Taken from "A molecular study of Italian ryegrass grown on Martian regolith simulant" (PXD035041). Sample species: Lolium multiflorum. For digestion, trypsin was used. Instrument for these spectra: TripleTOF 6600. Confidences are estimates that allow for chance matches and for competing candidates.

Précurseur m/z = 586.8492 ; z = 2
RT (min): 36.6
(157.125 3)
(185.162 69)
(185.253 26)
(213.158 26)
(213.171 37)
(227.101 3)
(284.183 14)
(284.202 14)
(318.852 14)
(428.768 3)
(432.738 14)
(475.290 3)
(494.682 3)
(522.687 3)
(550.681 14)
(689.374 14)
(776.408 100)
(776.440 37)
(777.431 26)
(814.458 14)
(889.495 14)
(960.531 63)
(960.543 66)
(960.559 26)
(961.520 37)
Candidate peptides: {"VIAISDVTGAVK": "good"}
Mass error: +2.2 ppm
Intensity explained: 53%
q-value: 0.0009
Organism: Lolium multiflorum
Precursor neutral mass: 1171.684 Da
Labelled peaks:
  475.29 y5
  689.37 y7
  776.41 y8
  889.50 y9
  960.53 y10
  213.16 b2
  284.20 b3
  185.16 a2
  961.52 y10 M+1